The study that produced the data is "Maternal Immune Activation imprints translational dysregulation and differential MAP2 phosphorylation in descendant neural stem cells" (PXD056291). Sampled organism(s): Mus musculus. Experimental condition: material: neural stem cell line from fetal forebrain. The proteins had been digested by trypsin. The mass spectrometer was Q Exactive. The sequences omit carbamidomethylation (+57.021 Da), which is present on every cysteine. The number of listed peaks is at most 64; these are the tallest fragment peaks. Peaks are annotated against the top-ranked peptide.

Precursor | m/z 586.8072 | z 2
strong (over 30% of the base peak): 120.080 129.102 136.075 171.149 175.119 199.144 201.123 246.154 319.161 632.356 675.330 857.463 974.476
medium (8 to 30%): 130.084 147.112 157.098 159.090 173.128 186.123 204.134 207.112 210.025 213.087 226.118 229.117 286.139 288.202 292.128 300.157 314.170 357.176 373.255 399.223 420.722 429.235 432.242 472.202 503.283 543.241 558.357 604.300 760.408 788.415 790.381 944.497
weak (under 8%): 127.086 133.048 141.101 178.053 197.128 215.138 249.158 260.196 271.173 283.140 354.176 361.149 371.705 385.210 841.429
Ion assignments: 175.119 -> y1 +R | 373.255 -> y3 +VV | 632.356 -> y5 +QM | 760.408 -> y6 +Q | 857.463 -> y7 +P | 429.235 -> y7++ | 944.497 -> y8 +S | 229.117 -> b2 +DL | 420.722 -> y7-NH3++ | 201.123 -> a2 | 354.176 -> internal PQQ
Likeliest peptide: DLSPQQMVVR
Assignment confidence: 0.99
Mods: none
Formula: C49H85N15O16S
Mass error: -1.8 ppm
Explained intensity: 29%
Backbone bonds with an ion: 6 of 9
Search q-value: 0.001
Protein: Histidine--tRNA ligase, mitochondrial (Hars2, Q99KK9)
Protein's organism: Mus musculus
Measured neutral mass: 1171.600 Da